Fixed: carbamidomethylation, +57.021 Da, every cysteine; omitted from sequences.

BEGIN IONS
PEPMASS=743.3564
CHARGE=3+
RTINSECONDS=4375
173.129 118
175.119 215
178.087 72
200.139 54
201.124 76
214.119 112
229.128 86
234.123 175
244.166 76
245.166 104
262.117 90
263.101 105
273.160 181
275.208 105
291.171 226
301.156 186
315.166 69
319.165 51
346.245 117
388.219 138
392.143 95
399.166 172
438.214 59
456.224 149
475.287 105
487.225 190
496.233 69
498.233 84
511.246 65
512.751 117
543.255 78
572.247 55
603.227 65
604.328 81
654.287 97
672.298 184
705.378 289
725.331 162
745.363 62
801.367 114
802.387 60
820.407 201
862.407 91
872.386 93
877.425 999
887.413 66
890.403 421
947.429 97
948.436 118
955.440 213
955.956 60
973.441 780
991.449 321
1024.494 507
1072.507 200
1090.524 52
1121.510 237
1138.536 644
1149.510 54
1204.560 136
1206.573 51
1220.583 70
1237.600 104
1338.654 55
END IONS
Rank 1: [Acetyl]-LYHSEAFTVNFGDTEEAKK, fairly confident, 85%
Modified residues: acetylation on the N-terminus
Precursor error: +1.8 ppm
Bonds covered: 15 of 18
From protein: Alpha-1-antitrypsin (SERPINA1, P01009)
Protein positions: 161-179
Precursor neutral mass: 2227.047 Da
Residues the ladder does not order: L1-Y2, A6-F7
Assigned peaks:
mz,ion
173.13,int. TV-CO
200.14,int. AK
201.12,int. TV
214.12,int. VN
234.12,int. NF-CO
262.12,int. NF
275.21,y2
291.17,a2
301.16,b2-H2O
315.17,int. TVN
319.17,b2
346.25,y3
438.21,b3-H2O
456.22,b3
475.29,y4
487.23,b8-H2O^2+
496.23,b8^2+
512.75,y9^2+
543.26,b4
604.33,y5
654.29,b5-H2O
672.30,b5
705.38,y6
725.33,b6-H2O
802.39,y7-H2O
820.41,y7
862.41,a7
872.39,b7-H2O
877.43,y8
890.40,b7
955.44,y17^2+
973.44,b8-H2O
991.45,b8
1024.49,y9
1072.51,b9-H2O
1090.52,b9
1121.51,y10-NH3
1138.54,y10
1204.56,b10
1220.58,y11-NH3
1237.60,y11
1338.65,y12

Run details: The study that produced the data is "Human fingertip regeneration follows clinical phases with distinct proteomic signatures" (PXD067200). The sample material stems from Homo sapiens. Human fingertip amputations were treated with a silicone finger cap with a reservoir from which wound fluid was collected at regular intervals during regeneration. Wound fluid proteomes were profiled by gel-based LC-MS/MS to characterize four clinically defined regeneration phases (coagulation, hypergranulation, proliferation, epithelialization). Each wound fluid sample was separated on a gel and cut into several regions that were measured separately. Sample details: material: wound fluid; clinical group: fingertip amputation wound; treatment: silicone finger cap. The digesting enzyme was trypsin. The mass spectrometer used for acquisition was Q Exactive HF.